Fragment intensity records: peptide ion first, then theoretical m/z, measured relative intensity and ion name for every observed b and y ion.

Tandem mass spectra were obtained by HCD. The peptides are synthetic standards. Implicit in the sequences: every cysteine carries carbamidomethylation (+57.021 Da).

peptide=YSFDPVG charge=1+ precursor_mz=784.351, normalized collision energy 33
```
175.108 (4%) "y2"
251.103 (29%) "b2"
272.160 (100%) "y3"
387.187 (13%) "y4"
513.198 (19%) "b4"
610.251 (7%) "b5"
```

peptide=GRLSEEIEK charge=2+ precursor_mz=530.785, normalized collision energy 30
```
147.113 (51%) "y1"
214.130 (4%) "b2"
276.155 (30%) "y2"
336.669 (5%) "b6²⁺"
389.239 (12%) "y3"
393.211 (1%) "b7²⁺"
414.246 (2%) "b4"
518.282 (7%) "y4"
543.289 (16%) "b5"
672.331 (100%) "b6"
734.357 (6%) "y6"
785.415 (68%) "b7"
847.441 (9%) "y7"
914.458 (80%) "b8"
```

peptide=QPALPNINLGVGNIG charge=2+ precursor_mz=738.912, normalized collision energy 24
```
189.123 (55%) "y2"
303.166 (20%) "y3"
360.188 (43%) "y4"
410.240 (48%) "b4"
459.256 (18%) "y5"
516.278 (34%) "y6"
621.336 (11%) "b6"
629.362 (20%) "y7"
734.420 (46%) "b7"
743.405 (12%) "y8"
848.462 (34%) "b8"
961.547 (61%) "b9"
1018.568 (100%) "b10"
1067.584 (20%) "y11"
1117.636 (89%) "b11"
1174.658 (23%) "b12"
1288.701 (75%) "b13"
```

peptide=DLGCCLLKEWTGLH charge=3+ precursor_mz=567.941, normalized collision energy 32
```
156.077 (99%) "y1"
229.118 (24%) "b2"
269.161 (10%) "y2"
286.140 (3%) "b3"
326.182 (12%) "y3"
427.230 (15%) "y4"
435.727 (7%) "y7²⁺"
492.269 (3%) "y8²⁺"
548.811 (3%) "y9²⁺"
613.309 (10%) "y5"
628.826 (15%) "y10²⁺"
708.842 (10%) "y11²⁺"
737.352 (100%) "y12²⁺"
742.352 (13%) "y6"
870.447 (13%) "y7"
983.531 (8%) "y8"
1096.615 (3%) "y9"
1256.646 (2%) "y10"
```

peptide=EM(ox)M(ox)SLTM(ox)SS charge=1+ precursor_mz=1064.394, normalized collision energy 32
```
277.085 (100%) "b2"
340.117 (50%) "y3"
424.121 (66%) "b3"
441.165 (53%) "y4"
511.153 (66%) "b4"
624.237 (28%) "b5"
725.284 (38%) "b6"
```

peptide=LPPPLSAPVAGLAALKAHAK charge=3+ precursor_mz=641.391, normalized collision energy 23
```
211.144 (22%) "b2"
308.197 (3%) "b3"
426.246 (1%) "y4"
702.920 (1%) "y15²⁺"
807.988 (12%) "y17²⁺"
809.499 (1%) "y8"
856.515 (100%) "y18²⁺"
```

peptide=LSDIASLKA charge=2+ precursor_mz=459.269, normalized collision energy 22
```
201.123 (42%) "b2"
218.150 (8%) "y2"
316.150 (28%) "b3"
418.266 (11%) "y4"
429.234 (12%) "b4"
489.303 (40%) "y5"
500.271 (8%) "b5"
587.304 (6%) "b6"
602.387 (19%) "y6"
700.388 (8%) "b7"
717.414 (67%) "y7"
804.446 (100%) "y8"
```

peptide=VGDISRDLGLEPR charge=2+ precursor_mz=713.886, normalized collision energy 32
```
175.119 (10%) "y1"
272.124 (6%) "b3"
272.172 (100%) "y2"
385.208 (1%) "b4"
401.214 (2%) "y3"
472.240 (2%) "b5"
521.786 (2%) "y9²⁺"
571.320 (4%) "y5"
578.328 (45%) "y10²⁺"
628.341 (3%) "b6"
635.841 (4%) "y11²⁺"
684.404 (18%) "y6"
743.368 (16%) "b7"
799.431 (6%) "y7"
913.474 (3%) "b9"
1026.558 (9%) "b10"
1155.600 (62%) "b11"
1252.653 (1%) "b12"
1270.675 (3%) "y11"
```

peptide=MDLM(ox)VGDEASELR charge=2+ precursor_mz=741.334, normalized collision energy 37
```
175.119 (14%) "y1"
247.075 (41%) "b2"
288.203 (26%) "y2"
360.159 (40%) "b3"
417.246 (4%) "y3"
504.278 (8%) "y4"
507.194 (16%) "b4"
575.315 (19%) "y5"
704.357 (36%) "y6"
819.384 (12%) "y7"
876.406 (100%) "y8"
975.474 (67%) "y9"
1122.510 (7%) "y10"
```